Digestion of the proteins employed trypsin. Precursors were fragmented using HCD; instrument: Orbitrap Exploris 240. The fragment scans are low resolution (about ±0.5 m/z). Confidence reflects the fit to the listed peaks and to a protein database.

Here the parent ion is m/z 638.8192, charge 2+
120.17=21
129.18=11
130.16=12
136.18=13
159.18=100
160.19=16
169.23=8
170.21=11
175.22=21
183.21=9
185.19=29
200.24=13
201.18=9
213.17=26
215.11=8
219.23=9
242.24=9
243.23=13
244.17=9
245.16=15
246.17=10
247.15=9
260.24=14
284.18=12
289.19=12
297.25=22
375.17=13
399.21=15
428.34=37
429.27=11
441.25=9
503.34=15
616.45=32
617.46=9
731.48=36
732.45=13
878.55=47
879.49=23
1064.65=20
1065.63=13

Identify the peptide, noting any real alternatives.
- DPWFDLTLNR: 0.99

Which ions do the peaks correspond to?
159.18 [W immonium], 878.55 [y7], 731.48 [y6], 616.45 [y5], 185.19 [a2], 213.17 [b2], 879.49 [y7 iso1], 120.17 [F immonium], 175.22 [y1], 1064.65 [y8], 399.21 [b3], 503.34 [y4], 1065.63 [y8 iso1], 732.45 [y6 iso1], 289.19 [y2], 617.46 [y5 iso1]

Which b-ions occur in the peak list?
b2 and b3.